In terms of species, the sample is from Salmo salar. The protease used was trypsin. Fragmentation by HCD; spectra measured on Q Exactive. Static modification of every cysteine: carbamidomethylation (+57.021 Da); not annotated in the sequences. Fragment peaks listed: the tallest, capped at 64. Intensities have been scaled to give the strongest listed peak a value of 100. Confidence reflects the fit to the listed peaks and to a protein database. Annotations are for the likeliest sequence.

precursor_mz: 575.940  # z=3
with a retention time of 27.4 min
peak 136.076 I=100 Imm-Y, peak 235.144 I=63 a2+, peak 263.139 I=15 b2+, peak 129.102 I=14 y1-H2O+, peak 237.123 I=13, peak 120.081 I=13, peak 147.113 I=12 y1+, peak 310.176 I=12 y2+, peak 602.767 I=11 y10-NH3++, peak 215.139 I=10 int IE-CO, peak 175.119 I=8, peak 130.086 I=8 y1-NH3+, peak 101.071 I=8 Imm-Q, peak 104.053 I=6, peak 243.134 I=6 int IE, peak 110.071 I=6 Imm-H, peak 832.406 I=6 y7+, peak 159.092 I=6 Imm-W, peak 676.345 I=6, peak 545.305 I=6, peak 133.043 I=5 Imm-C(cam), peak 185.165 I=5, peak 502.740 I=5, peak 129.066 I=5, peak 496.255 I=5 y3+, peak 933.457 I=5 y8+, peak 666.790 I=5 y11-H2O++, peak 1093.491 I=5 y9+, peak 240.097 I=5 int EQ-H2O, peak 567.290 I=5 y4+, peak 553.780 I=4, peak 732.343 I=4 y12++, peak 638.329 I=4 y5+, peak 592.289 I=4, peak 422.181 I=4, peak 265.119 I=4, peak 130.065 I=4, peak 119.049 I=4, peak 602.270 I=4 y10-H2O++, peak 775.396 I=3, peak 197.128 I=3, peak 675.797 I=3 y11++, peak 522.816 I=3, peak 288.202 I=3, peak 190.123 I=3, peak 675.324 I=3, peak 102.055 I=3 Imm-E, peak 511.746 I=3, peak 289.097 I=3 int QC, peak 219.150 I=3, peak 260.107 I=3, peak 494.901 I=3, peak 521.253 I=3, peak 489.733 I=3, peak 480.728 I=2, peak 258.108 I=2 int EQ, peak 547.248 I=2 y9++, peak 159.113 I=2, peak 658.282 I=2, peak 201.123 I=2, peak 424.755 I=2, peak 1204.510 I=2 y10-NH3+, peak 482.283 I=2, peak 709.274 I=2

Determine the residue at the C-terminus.
Lysine, written K.

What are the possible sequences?
YVIEQCTGHAAWYK [firm, 99%]

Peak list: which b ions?
b2.

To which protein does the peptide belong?
Lectin (LOC106597314, A0A1S3QVR5), residues 35 to 48.